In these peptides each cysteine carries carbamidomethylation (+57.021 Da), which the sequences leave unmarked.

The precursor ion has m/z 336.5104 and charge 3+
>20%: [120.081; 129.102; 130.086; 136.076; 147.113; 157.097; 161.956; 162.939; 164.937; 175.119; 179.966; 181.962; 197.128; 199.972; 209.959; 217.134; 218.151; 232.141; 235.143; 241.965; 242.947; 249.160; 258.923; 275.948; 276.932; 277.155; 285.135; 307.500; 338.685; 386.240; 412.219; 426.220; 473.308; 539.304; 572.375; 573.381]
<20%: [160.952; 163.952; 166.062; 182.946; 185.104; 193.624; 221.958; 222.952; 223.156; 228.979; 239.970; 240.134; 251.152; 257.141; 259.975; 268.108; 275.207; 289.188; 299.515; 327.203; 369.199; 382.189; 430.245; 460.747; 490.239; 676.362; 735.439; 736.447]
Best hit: SPFHLGHGR
Confidence in the match: near certain, 99%
Mods: none | Chemical formula: C45H66N16O11 | Monoisotopic mass: 1006.5097 Da | Precursor mass error: -0.3 ppm | Bonds covered: 8 of 8 | Measured neutral mass: 1006.509 Da | Order taken from the database: none
Annotation: 175.119 [y1 +R], 232.141 [y2 +G], 369.199 [y3 +H], 185.104 [y3 2+], 426.220 [y4 +G], 539.304 [y5 +L], 676.362 [y6 +H], 338.685 [y6 2+], 412.219 [y7 2+ +F], 460.747 [y8 2+ +P], 307.500 [y8 3+], 157.097 [a2], 382.189 [int(PFH)], 120.081 [imm. F]

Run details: Experimental condition: organism: Metallosphaera javensis; material: whole cells; treatment: none (host monoculture). The protein sample was treated with trypsin for digestion. Tandem mass spectra were obtained on Orbitrap Exploris 480 by means of HCD fragmentation.